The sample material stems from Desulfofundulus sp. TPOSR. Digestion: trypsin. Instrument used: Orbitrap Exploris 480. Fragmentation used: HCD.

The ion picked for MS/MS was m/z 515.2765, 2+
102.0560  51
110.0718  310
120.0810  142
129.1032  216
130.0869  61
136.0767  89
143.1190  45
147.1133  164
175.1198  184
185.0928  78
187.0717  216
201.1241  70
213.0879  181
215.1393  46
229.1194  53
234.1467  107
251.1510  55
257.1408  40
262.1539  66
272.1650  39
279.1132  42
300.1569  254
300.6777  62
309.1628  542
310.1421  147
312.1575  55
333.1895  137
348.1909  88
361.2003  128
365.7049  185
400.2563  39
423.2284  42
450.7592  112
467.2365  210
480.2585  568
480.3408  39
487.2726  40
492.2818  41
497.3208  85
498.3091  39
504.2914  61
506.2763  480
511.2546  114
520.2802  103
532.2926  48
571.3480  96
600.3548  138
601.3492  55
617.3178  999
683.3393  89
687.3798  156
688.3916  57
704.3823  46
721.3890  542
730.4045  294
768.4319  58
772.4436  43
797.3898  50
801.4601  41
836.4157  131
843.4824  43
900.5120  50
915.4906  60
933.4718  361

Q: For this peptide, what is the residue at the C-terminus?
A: It is arginine (R).

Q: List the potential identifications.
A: EGLIHFASR (0.90)

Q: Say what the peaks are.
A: 175.1198 -> y1; 262.1539 -> y2; 333.1895 -> y3; 480.2585 -> y4; 617.3178 -> y5; 309.1628 -> y5 2+; 730.4045 -> y6; 365.7049 -> y6 2+; 843.4824 -> y7; 900.5120 -> y8; 450.7592 -> y8 2+; 187.0717 -> b2; 300.1569 -> b3; 532.2926 -> b5-H2O; 102.0560 -> a1; 272.1650 -> a3; 506.2763 -> prec-H2O 2+; 251.1510 -> IH internal; 110.0718 -> imm. H; 120.0810 -> imm. F

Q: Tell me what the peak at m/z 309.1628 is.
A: The ion y5 2+ accounts for m/z 309.1628: the last 5 residues (HFASR), charge 2+.

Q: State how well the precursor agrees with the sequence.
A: The calculated m/z equals 515.2774; accordingly, the error equals -1.8 ppm.